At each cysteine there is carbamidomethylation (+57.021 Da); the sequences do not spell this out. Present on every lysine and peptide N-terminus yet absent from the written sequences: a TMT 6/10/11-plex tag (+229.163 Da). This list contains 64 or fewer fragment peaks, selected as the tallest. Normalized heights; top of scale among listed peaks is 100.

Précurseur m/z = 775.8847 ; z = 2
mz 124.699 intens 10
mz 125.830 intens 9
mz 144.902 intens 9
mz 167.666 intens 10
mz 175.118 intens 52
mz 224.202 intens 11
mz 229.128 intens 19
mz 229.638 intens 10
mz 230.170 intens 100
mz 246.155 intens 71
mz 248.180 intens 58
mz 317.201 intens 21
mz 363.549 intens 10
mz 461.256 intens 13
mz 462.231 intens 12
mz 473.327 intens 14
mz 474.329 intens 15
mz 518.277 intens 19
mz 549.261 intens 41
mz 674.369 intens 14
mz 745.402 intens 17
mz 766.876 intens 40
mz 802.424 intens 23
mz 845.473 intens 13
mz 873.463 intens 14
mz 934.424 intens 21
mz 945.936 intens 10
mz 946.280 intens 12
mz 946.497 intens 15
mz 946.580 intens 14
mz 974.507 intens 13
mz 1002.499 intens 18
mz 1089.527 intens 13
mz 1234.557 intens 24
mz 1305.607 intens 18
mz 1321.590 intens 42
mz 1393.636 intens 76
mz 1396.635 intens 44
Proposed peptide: SGSGVGAGAESSEAR - confident, 99%
Molecular formula: C58[13C]4H104N19[15N]O26; Calculated mass: 1549.7535 Da; Mass error: +0.9 ppm; Share of listed intensity explained: 59%; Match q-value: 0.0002; Protein: Variable flagella 3 (VFL3, Q68UI8); Residues: 196-210; Taxon: Chlamydomonas reinhardtii; Precursor neutral mass: 1549.755 Da; Order not fixed by the main ion series: G2-S3, S12-E13
Assigned peaks: y1 (175.118), y2-NH3 (229.128), whole tag (230.170), y2 (246.155), b1 (317.201), b3 (461.256), y4 (462.231), b4 (518.277), y5 (549.261), b6 (674.369), b7 (745.402), prec-H2O 2+ (766.876), b8 (802.424), b9 (873.463), y10 (934.424), a10 (974.507), b10 (1002.499), b11 (1089.527), y14 (1234.557), b13 (1305.607)

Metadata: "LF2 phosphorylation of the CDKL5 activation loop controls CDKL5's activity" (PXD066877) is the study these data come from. Sample species: Chlamydomonas reinhardtii. The proteins were cleaved with trypsin. The spectra were recorded with HCD fragmentation.